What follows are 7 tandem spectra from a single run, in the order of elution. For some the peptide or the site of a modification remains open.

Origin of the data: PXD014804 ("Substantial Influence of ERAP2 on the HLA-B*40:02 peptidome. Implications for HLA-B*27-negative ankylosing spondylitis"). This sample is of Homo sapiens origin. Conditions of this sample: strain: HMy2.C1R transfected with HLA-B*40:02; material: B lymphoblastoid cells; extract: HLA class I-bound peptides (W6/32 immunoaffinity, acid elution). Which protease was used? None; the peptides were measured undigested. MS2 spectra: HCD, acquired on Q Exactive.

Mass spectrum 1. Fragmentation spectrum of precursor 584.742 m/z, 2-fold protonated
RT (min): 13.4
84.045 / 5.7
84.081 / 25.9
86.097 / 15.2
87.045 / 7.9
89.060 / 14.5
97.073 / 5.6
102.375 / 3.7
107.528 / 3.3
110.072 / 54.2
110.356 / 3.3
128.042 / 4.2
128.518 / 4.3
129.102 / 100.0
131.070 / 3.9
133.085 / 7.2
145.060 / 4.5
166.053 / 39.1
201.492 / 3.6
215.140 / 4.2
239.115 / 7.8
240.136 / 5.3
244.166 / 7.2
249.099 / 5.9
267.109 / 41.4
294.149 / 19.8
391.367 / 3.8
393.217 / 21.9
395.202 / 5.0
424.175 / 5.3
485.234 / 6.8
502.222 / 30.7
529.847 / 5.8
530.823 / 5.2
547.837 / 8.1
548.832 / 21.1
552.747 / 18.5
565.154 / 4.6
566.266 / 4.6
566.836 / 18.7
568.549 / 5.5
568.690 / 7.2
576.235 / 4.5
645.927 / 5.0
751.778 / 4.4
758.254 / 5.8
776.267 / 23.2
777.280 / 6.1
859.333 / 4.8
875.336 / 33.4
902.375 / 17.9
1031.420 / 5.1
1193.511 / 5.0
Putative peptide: not identified

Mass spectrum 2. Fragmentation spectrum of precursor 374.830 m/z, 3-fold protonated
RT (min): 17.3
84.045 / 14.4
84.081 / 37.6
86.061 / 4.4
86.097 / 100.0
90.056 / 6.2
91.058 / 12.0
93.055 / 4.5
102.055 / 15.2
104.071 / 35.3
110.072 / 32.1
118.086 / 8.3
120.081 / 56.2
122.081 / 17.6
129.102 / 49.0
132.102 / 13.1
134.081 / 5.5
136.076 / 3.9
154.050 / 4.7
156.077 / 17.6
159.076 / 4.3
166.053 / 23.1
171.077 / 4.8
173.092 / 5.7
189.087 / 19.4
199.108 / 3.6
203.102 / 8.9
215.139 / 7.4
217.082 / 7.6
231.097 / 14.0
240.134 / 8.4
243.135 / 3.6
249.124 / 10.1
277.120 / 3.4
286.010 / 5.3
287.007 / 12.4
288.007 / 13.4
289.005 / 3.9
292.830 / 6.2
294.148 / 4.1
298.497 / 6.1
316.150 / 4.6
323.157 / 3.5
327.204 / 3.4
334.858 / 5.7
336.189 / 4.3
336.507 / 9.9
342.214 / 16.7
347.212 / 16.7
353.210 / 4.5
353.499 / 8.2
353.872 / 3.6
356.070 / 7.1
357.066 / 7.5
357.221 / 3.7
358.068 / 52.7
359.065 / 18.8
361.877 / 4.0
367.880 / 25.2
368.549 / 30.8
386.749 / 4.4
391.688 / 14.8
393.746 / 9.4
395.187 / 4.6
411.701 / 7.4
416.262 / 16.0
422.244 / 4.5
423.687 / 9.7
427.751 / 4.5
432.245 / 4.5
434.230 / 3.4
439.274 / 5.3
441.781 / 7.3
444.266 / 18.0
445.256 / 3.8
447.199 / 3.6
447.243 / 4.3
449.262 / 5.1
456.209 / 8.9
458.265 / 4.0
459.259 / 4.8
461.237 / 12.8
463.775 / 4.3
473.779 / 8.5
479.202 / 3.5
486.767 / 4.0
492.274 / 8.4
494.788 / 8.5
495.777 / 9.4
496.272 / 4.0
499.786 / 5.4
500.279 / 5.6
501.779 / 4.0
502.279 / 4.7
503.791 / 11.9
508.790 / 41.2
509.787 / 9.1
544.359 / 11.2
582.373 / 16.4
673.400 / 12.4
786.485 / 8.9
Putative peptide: not identified

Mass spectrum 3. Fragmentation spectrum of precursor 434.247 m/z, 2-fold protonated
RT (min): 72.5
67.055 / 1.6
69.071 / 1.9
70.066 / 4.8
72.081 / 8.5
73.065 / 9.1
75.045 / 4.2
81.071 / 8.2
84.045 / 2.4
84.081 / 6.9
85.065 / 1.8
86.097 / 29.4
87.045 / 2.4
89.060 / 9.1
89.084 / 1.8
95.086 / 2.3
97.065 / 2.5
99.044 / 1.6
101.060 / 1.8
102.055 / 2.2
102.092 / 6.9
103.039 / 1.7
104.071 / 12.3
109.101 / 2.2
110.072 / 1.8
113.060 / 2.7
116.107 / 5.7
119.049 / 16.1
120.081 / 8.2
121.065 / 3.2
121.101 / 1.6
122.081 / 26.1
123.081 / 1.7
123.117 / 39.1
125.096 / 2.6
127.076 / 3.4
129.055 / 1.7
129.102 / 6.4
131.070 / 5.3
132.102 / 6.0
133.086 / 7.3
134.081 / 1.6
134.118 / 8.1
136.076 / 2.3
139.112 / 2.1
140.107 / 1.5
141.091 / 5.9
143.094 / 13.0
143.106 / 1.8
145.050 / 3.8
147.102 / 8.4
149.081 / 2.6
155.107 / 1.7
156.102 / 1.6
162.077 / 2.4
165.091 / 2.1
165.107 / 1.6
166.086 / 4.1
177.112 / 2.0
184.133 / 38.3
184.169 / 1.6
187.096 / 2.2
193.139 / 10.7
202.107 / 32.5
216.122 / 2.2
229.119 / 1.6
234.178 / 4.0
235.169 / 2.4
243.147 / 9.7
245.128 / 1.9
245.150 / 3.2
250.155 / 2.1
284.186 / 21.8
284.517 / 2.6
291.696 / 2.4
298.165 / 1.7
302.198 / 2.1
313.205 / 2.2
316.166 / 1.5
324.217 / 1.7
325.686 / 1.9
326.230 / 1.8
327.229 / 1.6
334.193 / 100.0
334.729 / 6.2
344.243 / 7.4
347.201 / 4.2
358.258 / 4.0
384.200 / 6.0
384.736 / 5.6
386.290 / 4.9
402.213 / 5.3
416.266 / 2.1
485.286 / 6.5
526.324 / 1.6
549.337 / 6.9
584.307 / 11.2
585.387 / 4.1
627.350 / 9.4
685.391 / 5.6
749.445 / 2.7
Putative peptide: no peptide assigned

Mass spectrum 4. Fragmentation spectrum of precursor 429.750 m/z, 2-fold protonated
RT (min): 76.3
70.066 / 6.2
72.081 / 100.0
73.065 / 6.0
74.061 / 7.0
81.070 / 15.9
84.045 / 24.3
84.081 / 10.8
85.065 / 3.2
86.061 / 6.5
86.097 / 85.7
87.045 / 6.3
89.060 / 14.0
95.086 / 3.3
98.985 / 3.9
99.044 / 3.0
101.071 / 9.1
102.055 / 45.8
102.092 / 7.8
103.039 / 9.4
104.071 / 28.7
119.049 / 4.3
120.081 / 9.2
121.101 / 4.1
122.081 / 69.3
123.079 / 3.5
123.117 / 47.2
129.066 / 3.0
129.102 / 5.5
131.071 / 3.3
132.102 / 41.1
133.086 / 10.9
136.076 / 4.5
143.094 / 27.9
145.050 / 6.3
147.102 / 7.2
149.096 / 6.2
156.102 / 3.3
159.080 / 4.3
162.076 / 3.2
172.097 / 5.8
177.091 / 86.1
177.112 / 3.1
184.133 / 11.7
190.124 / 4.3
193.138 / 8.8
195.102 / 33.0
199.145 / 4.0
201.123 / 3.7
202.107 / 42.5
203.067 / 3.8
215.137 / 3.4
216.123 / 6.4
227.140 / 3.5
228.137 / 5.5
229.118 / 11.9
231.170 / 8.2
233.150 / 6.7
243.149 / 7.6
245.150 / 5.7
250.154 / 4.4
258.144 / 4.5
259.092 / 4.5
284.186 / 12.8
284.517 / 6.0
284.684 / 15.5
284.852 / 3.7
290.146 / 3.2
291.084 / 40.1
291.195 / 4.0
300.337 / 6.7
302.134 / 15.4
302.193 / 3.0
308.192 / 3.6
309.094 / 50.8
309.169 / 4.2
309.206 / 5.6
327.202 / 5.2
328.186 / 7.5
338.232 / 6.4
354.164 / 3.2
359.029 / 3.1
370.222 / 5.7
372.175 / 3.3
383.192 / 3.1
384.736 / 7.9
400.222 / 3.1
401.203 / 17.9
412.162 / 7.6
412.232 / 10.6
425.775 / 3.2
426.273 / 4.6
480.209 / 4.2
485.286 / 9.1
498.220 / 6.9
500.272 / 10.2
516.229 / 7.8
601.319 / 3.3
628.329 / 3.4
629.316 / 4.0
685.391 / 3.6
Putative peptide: none found

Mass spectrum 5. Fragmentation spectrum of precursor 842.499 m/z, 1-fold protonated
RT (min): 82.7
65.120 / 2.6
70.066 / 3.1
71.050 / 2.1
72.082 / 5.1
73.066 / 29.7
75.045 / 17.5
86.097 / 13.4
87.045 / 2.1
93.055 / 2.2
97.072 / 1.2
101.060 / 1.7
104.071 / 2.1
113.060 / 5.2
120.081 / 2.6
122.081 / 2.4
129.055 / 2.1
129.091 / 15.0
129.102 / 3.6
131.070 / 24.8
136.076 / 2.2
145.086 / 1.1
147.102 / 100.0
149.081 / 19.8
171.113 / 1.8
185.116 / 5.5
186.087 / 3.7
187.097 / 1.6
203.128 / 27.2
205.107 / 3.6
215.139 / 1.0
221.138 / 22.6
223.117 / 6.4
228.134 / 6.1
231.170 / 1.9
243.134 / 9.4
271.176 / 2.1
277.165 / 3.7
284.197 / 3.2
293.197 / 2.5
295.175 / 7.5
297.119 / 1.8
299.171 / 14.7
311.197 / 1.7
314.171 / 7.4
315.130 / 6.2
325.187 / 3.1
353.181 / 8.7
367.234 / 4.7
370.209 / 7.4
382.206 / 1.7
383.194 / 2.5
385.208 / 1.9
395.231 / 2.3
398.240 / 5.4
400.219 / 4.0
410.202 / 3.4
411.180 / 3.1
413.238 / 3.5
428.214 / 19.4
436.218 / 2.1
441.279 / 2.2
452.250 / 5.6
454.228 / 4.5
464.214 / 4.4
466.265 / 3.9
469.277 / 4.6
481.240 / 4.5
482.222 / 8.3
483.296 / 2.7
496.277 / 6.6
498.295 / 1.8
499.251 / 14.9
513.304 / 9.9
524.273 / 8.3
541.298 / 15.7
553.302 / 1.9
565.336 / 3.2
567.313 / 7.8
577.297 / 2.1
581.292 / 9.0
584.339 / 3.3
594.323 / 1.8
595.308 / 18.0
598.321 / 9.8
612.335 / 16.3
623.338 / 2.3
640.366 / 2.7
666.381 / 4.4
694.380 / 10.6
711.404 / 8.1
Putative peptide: LEAVAGAVL
Probability: 0.80
Other candidates: IEANIVAL, probability 0.05
Explained peaks (first sequence): 72.08 [imm. V]; 86.10 [imm. L/I]; 215.14 [a2]; 231.17 [y2]; 243.13 [b2]; 284.20 [y3-H2O]; 314.17 [b3]; 395.23 [b4-H2O]; 413.24 [b4]; 466.27 [b5-H2O]; 513.30 [a6]; 541.30 [b6]; 584.34 [a7]; 594.32 [b7-H2O]; 612.34 [b7]; 711.40 [b8]

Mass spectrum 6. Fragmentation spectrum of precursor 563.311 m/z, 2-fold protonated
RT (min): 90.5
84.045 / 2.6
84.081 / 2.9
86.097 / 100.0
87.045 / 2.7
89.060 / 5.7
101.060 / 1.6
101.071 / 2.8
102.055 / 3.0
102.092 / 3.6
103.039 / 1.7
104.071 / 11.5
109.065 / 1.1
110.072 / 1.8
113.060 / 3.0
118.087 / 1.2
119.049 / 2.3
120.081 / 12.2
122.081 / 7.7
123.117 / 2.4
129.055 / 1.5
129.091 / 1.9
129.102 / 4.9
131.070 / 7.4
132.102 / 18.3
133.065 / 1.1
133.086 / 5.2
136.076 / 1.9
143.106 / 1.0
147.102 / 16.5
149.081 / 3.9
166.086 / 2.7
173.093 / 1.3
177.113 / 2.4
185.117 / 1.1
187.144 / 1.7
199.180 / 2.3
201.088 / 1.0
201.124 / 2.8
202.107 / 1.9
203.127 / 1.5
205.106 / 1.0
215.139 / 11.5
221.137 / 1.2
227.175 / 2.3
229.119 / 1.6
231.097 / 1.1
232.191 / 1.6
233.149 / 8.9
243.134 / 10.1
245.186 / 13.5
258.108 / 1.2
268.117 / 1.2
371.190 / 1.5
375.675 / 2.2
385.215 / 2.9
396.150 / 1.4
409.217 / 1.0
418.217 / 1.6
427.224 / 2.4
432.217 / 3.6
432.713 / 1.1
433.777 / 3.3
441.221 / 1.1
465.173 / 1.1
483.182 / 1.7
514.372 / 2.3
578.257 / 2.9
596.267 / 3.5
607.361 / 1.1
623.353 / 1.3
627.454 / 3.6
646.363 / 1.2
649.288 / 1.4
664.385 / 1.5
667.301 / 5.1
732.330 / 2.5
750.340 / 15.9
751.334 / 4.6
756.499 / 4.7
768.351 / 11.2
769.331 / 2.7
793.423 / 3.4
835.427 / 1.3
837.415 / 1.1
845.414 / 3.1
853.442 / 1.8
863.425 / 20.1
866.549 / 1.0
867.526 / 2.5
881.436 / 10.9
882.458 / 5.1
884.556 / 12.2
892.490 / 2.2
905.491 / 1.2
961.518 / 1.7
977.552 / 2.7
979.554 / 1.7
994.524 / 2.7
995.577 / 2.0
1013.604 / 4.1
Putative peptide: EEHSIATLLL
Probability: 0.99
Other candidates: none found
PTMs: none; Residues the ladder does not order: none
Explained peaks: 84.05 [imm. E-H2O]; 86.10 [imm. L/I]; 102.06 [a1]; 110.07 [imm. H]; 132.10 [y1]; 173.09 [AT internal]; 187.14 [TL-CO internal]; 201.12 [SI internal]; 215.14 [TL internal]; 227.18 [y2-H2O]; 231.10 [a2]; 245.19 [y2]; 375.68 [b7-H2O++]; 396.15 [b3]; 409.22 [HSIA internal]; 432.22 [b8-H2O++]; 441.22 [b8++]; 465.17 [b4-H2O]; 483.18 [b4]; 578.26 [b5-H2O]; 596.27 [b5]; 649.29 [b6-H2O]; 667.30 [b6]; 750.34 [b7-H2O]; 768.35 [b7]; 853.44 [a8]; 863.43 [b8-H2O]; 867.53 [y8]; 881.44 [b8]; 994.52 [b9]

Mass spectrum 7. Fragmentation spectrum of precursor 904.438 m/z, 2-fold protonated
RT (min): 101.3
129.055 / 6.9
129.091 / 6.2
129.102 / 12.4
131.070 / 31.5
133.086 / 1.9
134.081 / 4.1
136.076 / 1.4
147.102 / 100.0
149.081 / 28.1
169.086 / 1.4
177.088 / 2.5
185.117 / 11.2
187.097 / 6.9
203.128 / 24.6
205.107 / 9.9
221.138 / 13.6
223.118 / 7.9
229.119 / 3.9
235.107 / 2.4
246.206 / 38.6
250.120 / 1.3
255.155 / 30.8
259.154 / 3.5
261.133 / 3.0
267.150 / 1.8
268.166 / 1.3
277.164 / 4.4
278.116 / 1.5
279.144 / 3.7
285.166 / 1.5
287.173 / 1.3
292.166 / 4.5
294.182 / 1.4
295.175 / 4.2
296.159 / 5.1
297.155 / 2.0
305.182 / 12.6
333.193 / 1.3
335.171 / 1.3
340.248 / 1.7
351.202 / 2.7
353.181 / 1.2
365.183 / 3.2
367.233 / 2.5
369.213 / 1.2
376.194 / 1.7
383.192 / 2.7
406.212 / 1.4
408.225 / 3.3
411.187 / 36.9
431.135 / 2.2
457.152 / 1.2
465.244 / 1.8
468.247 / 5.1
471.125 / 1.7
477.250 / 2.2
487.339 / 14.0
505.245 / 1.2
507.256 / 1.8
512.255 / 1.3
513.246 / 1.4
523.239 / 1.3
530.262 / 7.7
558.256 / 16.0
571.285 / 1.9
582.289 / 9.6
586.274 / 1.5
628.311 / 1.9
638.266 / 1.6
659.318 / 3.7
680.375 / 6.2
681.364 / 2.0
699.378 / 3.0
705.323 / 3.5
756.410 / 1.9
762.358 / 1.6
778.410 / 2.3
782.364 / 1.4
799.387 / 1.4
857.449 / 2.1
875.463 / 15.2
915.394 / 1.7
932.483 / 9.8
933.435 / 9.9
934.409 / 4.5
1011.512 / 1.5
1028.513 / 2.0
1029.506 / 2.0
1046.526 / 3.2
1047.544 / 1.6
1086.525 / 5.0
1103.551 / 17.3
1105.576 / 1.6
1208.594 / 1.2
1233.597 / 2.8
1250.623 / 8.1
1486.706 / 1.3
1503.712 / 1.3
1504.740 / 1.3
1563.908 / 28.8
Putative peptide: not identified